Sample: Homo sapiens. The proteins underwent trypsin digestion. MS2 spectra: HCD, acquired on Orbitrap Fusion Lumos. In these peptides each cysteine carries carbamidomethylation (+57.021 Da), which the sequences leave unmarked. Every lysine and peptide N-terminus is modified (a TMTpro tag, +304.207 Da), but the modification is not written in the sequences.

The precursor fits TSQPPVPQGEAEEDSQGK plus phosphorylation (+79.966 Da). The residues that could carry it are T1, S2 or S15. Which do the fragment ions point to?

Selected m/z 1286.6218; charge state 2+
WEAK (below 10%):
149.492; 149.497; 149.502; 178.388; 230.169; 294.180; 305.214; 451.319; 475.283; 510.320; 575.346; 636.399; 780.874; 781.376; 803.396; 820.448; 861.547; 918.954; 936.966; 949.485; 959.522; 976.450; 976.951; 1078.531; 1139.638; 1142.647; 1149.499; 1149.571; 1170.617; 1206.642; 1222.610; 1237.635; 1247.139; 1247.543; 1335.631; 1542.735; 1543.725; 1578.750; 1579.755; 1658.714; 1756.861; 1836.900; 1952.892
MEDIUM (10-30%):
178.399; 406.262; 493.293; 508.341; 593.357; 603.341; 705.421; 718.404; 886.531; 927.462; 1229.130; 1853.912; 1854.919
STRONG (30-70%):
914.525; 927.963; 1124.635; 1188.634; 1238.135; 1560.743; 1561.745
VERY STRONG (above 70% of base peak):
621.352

There is a fit between b2 at 493.293, b3 at 621.352 and b6 at 914.525 and S15, and none between b2 at 493.293, b3 at 621.352 and b6 at 914.525 and S2. Modification at S15 explains b2 at 493.293, b3 at 621.352 and b6 at 914.525; modification at T1 does not. Position of the modification: S15. Written out: TSQPPVPQGEAEEDS(+79.97)QGK.

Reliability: firm
Identified fragments:
| m/z | ion |
|---|---|
| 621.35 | b3 |
| 914.53 | b6 |
| 1561.75 | y12-H3PO4 M+1 |
| 1560.74 | y12-H3PO4 |
| 1854.92 | y15-H3PO4 M+1 |
| 593.36 | a3 |
| 603.34 | b3-H2O |
| 493.29 | b2 |
| 927.46 | y15-H3PO4++ |
| 1853.91 | y15-H3PO4 |
| 406.26 | b1 |
| 886.53 | a6 |
| 508.34 | y2 |
| 705.42 | y4-H3PO4 |
| 718.40 | b4 |
| 451.32 | y1 |
| 976.95 | y15++ M+1 |
| 1237.64 | p-H3PO4++ |
| 636.40 | y3 |
| 1335.63 | y10-H3PO4 |
| 820.45 | y5-H3PO4 |
| 1658.71 | y12 |
| 305.21 | cleaved tag |
| 803.40 | y4 |
| 1149.57 | y8-H3PO4 |
| 781.38 | y12-H3PO4++ M+1 |
| 294.18 | int PPV |
| 475.28 | b2-H2O |
| 976.45 | y15++ |
| 1078.53 | y7-H3PO4 |
| 1756.86 | y14-H3PO4 |
| 1139.64 | b8 |
| 949.49 | y6-H3PO4 |
| 780.87 | y12-H3PO4++ |
| 1247.54 | y8 |